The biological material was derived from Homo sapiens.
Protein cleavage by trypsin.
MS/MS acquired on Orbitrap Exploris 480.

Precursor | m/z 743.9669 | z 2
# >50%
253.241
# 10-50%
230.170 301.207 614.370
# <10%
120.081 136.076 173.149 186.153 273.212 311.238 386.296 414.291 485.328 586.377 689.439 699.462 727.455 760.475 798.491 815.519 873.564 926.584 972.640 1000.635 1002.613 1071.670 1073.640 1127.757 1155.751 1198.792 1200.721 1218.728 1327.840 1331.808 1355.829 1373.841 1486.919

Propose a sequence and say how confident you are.
[+229.1629]-ALAEIAK[+229.1629]AEL, probability 99%

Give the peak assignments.
intact tag 230.170, b4+ 614.370, b1+ 301.207, b5+ 727.455, b2+ 414.291, precursor+ 1486.919, b3+ 485.328, b6+ 798.491, a1+ 273.212, y5+ 760.475, b7+ 1155.751, a4+ 586.377, y8+ 1073.640, y4+ 689.439, a2+ 386.296, a7+ 1127.757, a5+ 699.462, y6+ 873.564, b9+ 1355.829, a9+ 1327.840

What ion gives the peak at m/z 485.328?
For m/z 485.328, the assignment is b3+: the first 3 residues (ALA), charge 1+.

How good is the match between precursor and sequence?
The theoretical m/z is 743.9659, which gives an error of +1.4 ppm.